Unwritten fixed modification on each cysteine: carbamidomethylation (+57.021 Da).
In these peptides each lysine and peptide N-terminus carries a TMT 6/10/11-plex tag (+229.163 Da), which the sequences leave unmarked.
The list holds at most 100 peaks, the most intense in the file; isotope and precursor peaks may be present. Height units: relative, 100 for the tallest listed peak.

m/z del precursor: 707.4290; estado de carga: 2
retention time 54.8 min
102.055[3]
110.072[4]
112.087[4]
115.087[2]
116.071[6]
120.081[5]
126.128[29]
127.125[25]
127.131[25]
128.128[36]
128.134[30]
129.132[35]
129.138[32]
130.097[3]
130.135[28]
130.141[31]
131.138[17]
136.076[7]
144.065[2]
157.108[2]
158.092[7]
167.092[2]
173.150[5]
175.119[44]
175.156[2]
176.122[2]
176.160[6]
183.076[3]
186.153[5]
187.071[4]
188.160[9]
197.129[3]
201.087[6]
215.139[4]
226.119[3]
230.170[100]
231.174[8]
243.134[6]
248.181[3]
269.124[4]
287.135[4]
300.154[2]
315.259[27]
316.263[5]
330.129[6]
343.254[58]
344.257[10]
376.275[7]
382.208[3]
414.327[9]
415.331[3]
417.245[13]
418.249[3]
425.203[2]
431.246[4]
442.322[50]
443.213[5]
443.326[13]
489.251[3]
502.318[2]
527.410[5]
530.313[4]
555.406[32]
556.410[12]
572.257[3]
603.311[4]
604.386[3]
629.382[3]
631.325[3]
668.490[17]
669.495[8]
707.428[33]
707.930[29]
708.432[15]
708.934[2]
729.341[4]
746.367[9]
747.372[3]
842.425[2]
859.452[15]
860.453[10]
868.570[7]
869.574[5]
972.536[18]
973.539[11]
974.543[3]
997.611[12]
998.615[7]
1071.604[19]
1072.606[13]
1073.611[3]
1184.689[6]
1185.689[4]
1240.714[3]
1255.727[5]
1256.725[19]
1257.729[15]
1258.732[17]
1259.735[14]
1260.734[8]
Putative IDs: {"LVILE[+14.0157]GELER": "90%"}
Mods: methylation on E5
Chemical formula: C61[13C]4H113N14[15N]O19
Error: -0.5 ppm
Share of listed intensity explained: 83%
Bonds covered: 8 of 9
Observed mass: 1412.843 Da
Stretches of unproven order: L8-E9
Peak identities: 102.06 -> immonium E, 112.09 -> immonium R-NH3, 126.13 -> tag reporter, 127.13 -> tag reporter, 127.13 -> tag reporter, 128.13 -> tag reporter, 128.13 -> tag reporter, 129.13 -> tag reporter, 129.14 -> tag reporter, 130.14 -> tag reporter, 130.14 -> tag reporter, 131.14 -> tag reporter, 157.11 -> y1-H2O+, 158.09 -> y1-NH3+, 175.12 -> y1+, 176.12 -> y1+ isotope, 183.08 -> internal E[+14.0157]G-H2O, 187.07 -> internal GE, 201.09 -> internal E[+14.0157]G, 215.14 -> internal EL-CO, 230.17 -> intact tag, 231.17 -> intact tag isotope, 243.13 -> internal EL, 287.14 -> y2-NH3+, 300.15 -> internal GEL, 315.26 -> a1+, 316.26 -> a1+ isotope, 330.13 -> internal E[+14.0157]GE, 343.25 -> b1+, 344.26 -> b1+ isotope, 414.33 -> a2+, 415.33 -> a2+ isotope, 417.25 -> y3+, 418.25 -> y3+ isotope, 442.32 -> b2+, 443.21 -> internal LE[+14.0157]GE, 443.33 -> b2+ isotope, 527.41 -> a3+, 555.41 -> b3+, 556.41 -> b3+ isotope, 603.31 -> y5+, 668.49 -> b4+, 669.50 -> b4+ isotope, 707.43 -> precursor++, 707.93 -> precursor++ isotope, 708.43 -> precursor++ 2nd isotope, 708.93 -> precursor++ 3rd isotope, 729.34 -> y6-NH3+, 746.37 -> y6+, 747.37 -> y6+ isotope, 842.43 -> y7-NH3+, 859.45 -> y7+, 860.45 -> y7+ isotope, 868.57 -> b6+, 869.57 -> b6+ isotope, 972.54 -> y8+, 973.54 -> y8+ isotope, 974.54 -> y8+ 2nd isotope, 997.61 -> b7+, 998.62 -> b7+ isotope, 1071.60 -> y9+, 1072.61 -> y9+ isotope, 1073.61 -> y9+ 2nd isotope

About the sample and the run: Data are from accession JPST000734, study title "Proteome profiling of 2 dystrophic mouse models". Species sampled: Mus musculus. The sample: strain: C57BL/6 background; material: tibialis anterior muscle; health: mixed: healthy and Duchenne muscular dystrophy models; multiplexed genotypes: wild type, mdx, mdx52 (3 mice each); fraction: IEF fraction 57. Digested with trypsin. Spectra were recorded on Q Exactive using HCD fragmentation.